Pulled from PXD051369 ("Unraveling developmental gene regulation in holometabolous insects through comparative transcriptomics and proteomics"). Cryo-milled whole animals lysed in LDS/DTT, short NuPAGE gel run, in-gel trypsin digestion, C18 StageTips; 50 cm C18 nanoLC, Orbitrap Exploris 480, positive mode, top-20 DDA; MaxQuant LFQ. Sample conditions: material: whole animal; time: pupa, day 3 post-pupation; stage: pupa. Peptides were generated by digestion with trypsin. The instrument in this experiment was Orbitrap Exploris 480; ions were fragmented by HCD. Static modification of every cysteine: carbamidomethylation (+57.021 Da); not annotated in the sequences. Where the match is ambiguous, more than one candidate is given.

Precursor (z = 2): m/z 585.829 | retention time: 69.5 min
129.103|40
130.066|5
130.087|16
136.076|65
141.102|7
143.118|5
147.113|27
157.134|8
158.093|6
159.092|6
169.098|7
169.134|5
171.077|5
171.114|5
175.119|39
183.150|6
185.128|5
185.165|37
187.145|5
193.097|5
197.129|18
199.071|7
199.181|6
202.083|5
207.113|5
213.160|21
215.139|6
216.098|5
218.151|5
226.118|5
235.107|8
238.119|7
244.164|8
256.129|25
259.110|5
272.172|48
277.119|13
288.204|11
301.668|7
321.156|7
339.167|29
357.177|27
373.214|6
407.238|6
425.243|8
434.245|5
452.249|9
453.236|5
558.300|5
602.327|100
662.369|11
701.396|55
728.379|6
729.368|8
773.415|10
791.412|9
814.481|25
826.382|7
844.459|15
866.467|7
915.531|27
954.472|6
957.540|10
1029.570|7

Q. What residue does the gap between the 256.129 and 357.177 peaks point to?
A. With a residue mass of 101.048, threonine (T) matches the gap of 101.048.

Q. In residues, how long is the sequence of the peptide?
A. Its length is 11 residues.

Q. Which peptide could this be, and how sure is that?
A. [+42.0106]-VNTIVPTAASR
ID confidence: strong
Also possible: n/a

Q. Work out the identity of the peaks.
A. y6 at 602.327; y7 at 701.396; y1 at 175.119; b3-H2O at 339.167; b3 at 357.177; y9 at 915.531; y8 at 814.481; b2 at 256.129; b4-H2O at 452.249; b2-H2O at 238.119; y6++ at 301.668; y10 at 1029.570; y1-NH3 at 158.093; b4-NH3 at 453.236

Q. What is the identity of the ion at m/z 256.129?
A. mz=256.129; ion=b2; description=the first 2 residues (VN), charge 1+